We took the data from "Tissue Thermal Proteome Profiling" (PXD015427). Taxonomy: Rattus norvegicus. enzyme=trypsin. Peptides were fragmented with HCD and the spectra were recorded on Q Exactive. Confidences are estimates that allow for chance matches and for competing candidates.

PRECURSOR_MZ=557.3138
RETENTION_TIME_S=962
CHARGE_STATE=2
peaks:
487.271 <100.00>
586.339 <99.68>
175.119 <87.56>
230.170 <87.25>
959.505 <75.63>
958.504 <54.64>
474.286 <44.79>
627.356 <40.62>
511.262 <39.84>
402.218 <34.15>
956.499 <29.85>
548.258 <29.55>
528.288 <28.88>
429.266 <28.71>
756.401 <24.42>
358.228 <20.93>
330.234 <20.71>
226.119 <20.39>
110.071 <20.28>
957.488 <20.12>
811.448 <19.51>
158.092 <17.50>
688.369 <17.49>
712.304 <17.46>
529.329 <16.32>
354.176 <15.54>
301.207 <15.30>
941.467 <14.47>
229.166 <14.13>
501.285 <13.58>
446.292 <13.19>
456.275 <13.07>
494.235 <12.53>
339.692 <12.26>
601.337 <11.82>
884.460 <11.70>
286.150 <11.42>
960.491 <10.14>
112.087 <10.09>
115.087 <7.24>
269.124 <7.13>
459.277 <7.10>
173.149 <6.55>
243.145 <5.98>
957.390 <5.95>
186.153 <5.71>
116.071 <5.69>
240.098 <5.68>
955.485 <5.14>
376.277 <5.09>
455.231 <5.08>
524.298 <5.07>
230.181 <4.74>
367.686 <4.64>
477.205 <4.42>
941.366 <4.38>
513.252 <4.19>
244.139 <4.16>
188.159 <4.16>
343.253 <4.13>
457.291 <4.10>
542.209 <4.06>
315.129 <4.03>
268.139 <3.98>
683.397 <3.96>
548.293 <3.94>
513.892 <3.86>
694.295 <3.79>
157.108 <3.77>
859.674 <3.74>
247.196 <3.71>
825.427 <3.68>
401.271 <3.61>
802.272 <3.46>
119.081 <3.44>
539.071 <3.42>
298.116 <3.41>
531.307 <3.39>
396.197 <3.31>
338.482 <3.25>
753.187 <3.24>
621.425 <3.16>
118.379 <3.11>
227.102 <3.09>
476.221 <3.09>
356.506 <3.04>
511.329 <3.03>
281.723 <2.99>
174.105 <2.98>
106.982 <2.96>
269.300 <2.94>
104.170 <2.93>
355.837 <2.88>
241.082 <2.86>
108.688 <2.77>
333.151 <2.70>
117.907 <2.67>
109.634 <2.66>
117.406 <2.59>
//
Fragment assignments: 175.119 = y1, 528.288 = y4, 627.356 = y5, 756.401 = y6, 358.228 = b1, 487.271 = b2, 586.339 = b3, 683.397 = b4, 811.448 = b5, 157.108 = y1-H2O, 158.092 = y1-NH3, 286.150 = y2-NH3, 511.262 = y4-NH3, 330.234 = a1, 459.277 = a2, 354.176 = PQQ internal, 112.087 = imm(R-NH3), 230.170 = intact tag
Match: [+229.1629]-QEVPQQR
Confidence: highly likely, 95%
Modified residues: a TMT 6/10/11-plex tag on the N-terminus; Formula: C44[13C]4H81N14[15N]O15; Theoretical neutral mass: 1112.6141 Da; Precursor mass error: -1.0 ppm; Matched intensity: 45%; Bond coverage: 6 of 6; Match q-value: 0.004; Organism: Rattus norvegicus; Stretches of unproven order: none